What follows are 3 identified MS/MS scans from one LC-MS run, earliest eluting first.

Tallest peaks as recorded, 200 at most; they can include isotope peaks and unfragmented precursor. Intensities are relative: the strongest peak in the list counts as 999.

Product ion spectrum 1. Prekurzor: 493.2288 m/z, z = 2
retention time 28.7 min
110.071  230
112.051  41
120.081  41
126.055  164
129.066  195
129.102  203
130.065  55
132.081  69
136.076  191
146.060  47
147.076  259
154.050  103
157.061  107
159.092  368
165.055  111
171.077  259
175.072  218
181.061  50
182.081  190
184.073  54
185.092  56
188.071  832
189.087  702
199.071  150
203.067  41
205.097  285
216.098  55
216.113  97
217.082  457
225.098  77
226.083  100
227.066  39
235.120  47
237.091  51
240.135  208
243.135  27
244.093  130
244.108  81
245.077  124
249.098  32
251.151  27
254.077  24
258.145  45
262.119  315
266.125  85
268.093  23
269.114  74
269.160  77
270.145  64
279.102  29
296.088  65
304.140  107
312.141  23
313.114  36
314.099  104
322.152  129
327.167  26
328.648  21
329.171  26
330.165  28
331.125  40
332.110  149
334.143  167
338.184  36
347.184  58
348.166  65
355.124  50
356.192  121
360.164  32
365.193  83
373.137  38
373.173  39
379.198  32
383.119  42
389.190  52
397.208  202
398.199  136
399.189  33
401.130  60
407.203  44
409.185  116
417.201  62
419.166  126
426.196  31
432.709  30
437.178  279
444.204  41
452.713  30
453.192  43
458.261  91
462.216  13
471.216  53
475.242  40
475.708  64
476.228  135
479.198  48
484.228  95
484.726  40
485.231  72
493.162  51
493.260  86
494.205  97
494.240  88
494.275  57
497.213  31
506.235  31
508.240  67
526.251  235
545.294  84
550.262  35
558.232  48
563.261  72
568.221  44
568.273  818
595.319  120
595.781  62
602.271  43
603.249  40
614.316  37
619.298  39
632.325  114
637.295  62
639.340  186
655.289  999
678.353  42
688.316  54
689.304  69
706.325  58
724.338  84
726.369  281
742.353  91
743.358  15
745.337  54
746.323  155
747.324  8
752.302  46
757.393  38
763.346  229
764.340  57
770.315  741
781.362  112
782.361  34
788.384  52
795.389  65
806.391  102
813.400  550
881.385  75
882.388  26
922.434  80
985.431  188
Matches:
- QVHQSGSGW, probability 0.90
Ions assigned:
  205.097 y1
  262.119 y2
  365.193 b3
  724.338 b7
  781.362 b8
  244.108 y2-H2O
  603.249 y6-H2O
  347.184 b3-H2O
  348.166 b3-NH3
  475.242 b4-H2O
  476.228 b4-NH3
  563.261 b5-NH3
  619.298 b6-H2O
  706.325 b7-H2O
  763.346 b8-H2O
  484.228 precursor-H2O²⁺
  110.071 imm H
  159.092 imm W
  484.726 precursor-H2O²⁺+i
  782.361 b8+i

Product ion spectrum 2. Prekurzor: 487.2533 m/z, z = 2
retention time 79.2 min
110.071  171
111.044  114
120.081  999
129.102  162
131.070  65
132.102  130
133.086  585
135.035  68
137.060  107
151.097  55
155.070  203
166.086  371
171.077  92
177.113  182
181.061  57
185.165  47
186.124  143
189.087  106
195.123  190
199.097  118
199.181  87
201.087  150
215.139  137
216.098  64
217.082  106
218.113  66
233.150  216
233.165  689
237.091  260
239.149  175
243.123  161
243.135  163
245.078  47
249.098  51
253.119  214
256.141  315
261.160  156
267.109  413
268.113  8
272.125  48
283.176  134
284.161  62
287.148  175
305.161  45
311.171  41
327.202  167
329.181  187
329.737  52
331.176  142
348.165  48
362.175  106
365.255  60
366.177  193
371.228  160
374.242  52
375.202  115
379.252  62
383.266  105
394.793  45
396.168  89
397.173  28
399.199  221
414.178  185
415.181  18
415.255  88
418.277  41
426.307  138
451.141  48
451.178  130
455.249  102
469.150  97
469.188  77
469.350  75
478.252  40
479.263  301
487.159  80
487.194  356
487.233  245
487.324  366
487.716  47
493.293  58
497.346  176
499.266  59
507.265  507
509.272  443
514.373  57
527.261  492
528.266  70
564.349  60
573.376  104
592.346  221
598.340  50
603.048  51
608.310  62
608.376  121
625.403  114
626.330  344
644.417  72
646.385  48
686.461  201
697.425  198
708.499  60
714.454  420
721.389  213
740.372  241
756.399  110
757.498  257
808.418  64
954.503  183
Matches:
- HEVILESF, probability 0.95
Ions assigned:
  166.086 y1
  253.119 y2
  267.109 b2
  366.177 b3
  479.263 b4
  592.346 b5
  721.389 b6
  808.418 b7
  249.098 b2-H2O
  348.165 b3-H2O
  564.349 a5
  478.252 precursor-H2O²⁺
  110.071 imm H
  120.081 imm F
  268.113 b2+i
Likely also present: HEFLVNTL (2+, m/z 486.76): y1 132.102, y2 233.150, b3 414.178, b4 527.261, b5 626.330, b6 740.372

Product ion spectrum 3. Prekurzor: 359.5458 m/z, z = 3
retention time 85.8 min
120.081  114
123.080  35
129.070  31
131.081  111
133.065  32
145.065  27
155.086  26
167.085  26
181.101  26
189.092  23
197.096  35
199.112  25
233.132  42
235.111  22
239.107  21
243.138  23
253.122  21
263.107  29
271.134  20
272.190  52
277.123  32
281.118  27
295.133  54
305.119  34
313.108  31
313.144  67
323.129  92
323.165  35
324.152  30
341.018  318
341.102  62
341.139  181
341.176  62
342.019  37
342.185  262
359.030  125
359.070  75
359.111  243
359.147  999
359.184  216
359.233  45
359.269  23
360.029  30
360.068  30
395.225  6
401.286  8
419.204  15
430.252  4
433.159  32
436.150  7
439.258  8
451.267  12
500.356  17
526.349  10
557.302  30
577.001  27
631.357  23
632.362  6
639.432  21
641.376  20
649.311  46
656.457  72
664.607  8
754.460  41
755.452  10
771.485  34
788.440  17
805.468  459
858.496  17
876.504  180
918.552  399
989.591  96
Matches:
- SAFDRVLRL, probability 0.98
Ions assigned:
  401.286 y3
  500.356 y4
  656.457 y5
  771.485 y6
  918.552 y7
  989.591 y8
  639.432 y5-NH3
  754.460 y6-NH3
  451.267 y7-NH3²⁺
  131.081 a2
  419.204 int(FDR)
  120.081 imm F

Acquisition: The sample analysed here came from Homo sapiens. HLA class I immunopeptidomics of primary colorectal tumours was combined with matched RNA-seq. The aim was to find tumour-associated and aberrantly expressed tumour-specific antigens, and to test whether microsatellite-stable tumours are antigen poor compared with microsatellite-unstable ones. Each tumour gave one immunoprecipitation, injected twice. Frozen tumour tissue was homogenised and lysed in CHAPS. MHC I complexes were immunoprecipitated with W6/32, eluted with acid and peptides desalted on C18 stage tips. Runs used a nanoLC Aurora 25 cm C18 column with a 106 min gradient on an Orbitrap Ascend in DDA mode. The sample: material: primary tumor tissue (large intestine); clinical group: colorectal adenocarcinoma; extract: HLA class I peptides (W6/32 immunoprecipitation). Protease digestion: not performed. Spectrometer: Orbitrap Ascend.